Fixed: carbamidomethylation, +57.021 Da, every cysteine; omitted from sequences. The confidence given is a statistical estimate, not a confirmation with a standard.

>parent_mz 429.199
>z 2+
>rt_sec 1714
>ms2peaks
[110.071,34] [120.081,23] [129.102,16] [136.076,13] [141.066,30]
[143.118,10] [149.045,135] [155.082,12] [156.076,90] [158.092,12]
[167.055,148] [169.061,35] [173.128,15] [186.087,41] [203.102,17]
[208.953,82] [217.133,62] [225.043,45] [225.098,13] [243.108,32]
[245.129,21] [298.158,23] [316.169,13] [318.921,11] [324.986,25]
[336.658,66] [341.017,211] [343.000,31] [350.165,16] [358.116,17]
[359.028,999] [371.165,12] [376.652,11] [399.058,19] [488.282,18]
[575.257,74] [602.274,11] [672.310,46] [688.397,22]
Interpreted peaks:
- 156.076: y1+
- 243.108: y2+
- 371.165: y4+
- 575.257: y6+
- 672.310: y7+
- 336.658: y7++
- 186.087: b2+
- 225.098: y2-H2O+
- 169.061: b2-NH3+
- 158.092: a2+
- 110.071: imm H
- 120.081: imm F
Shortlist:
* ANPFGGASH, 99%
Chemical formula: C37H52N12O12
Share of listed intensity explained: 19%
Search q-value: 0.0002
Taxon: Homo sapiens
Measured neutral mass: 856.383 Da
Peptide ends: one end was not made by the enzyme
Residues whose order the peaks leave open: A1-N2, F4-G5, G6-A7

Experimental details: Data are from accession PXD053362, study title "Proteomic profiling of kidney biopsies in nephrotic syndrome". In terms of species, the sample is from Homo sapiens. Experimental condition: material: laser-microdissected kidney biopsy tissue (FFPE); clinical group: idiopathic nephrotic syndrome. Digestion was done with trypsin. Spectra from Orbitrap Exploris 480, fragmentation method HCD.